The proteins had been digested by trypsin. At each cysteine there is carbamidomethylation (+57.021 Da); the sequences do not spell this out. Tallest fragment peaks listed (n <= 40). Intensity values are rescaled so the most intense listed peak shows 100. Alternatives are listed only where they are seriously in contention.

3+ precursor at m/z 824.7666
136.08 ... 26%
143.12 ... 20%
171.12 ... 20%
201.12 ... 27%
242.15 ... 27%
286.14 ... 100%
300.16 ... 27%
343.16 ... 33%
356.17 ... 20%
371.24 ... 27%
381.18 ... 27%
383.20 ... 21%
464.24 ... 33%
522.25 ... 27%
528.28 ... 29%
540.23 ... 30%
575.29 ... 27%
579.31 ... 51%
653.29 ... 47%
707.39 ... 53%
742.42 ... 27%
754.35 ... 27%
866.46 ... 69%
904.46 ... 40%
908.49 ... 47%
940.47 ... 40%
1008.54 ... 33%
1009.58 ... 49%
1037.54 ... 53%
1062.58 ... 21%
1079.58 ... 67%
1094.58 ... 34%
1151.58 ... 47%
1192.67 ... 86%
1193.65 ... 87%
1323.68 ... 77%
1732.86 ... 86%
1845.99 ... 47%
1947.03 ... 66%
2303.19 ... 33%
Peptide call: VADLQTLPSSHMLATSLQGSFLR (highly likely, 90%)
Modified residues: none
Molecular formula: C108H178N30O34S
Theoretical neutral mass: 2471.2842 Da
Error: -2.5 ppm
Explained intensity: 45%
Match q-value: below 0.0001
Measured neutral mass: 2471.278 Da
Residues whose order the peaks leave open: V1-A2, Q5-L7, P8-H11, T15-L17, G19-R23
Assigned peaks: [(242.15, "internal LQ"), (286.14, "b_3"), (300.16, "internal ADL"), (540.23, "internal PSSHM"), (575.29, "b_11 2+"), (579.31, "y_5"), (707.39, "y_6"), (866.46, "y_16 2+"), (1008.54, "y_9"), (1037.54, "y_19 2+"), (1062.58, "y_10-NH3"), (1079.58, "y_10"), (1151.58, "y_21 2+"), (1192.67, "y_11"), (1323.68, "y_12")]